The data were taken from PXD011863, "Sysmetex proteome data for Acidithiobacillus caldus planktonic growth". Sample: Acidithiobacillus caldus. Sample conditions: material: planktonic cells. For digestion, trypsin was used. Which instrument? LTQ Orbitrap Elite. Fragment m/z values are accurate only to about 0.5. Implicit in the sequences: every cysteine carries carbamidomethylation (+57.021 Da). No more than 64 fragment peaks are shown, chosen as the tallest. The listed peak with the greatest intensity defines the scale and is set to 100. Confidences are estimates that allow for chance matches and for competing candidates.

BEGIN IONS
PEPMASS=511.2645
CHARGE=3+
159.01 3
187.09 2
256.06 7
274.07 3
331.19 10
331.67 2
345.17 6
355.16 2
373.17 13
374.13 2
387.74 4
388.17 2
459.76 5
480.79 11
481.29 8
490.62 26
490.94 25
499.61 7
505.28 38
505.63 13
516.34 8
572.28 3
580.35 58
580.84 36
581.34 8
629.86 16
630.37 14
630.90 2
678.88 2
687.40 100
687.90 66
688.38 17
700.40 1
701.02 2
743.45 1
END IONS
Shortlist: {"GTDVQAWIRGCRL": 0.99}
Formula: C65H106N22O19S | Theoretical neutral mass: 1530.7725 Da | Precursor mass error: -0.6 ppm | Organism: Gallus gallus | Residues whose order the peaks leave open: G1-T2, G10-R12
Fragment annotation: 256.06 is b3-H2O, 274.07 is b3, 331.19 is y5++, 345.17 is a4, 355.16 is b4-H2O, 373.17 is b4, 374.13 is b4 iso1, 387.74 is y6++, 480.79 is y7++, 505.28 is y4, 516.34 is y8++, 572.28 is b6, 580.35 is y9++, 629.86 is y10++, 687.40 is y11++, 701.02 is b12++